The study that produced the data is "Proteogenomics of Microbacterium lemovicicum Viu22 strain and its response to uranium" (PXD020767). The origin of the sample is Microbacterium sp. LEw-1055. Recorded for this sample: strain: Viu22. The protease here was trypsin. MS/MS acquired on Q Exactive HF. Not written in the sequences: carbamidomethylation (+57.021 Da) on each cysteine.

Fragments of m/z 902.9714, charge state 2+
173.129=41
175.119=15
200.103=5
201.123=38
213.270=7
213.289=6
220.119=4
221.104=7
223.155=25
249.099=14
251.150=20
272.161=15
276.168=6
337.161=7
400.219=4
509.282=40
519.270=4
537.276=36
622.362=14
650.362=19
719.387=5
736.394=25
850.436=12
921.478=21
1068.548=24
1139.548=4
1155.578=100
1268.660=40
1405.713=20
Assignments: 175.119 y1; 276.168 y2; 736.394 y6; 850.436 y7; 921.478 y8; 1068.548 y9; 1155.578 y10; 1268.660 y11; 1405.713 y12; 201.123 b2; 272.161 b3; 400.219 b4; 537.276 b5; 650.362 b6; 519.270 b5-H2O; 719.387 b7-H2O; 173.129 a2; 509.282 a5; 622.362 a6; 200.103 int. AQ; 223.155 int. HI-CO; 251.150 int. HI; 337.161 int. AQH
Top candidate: SIAQHISFANPSYLTR
Estimated confidence: 50%
Could also be: SLAQHISFANPSYLTR [50%]
Leucine and isoleucine cannot be told apart here.
Measured neutral mass: 1803.928 Da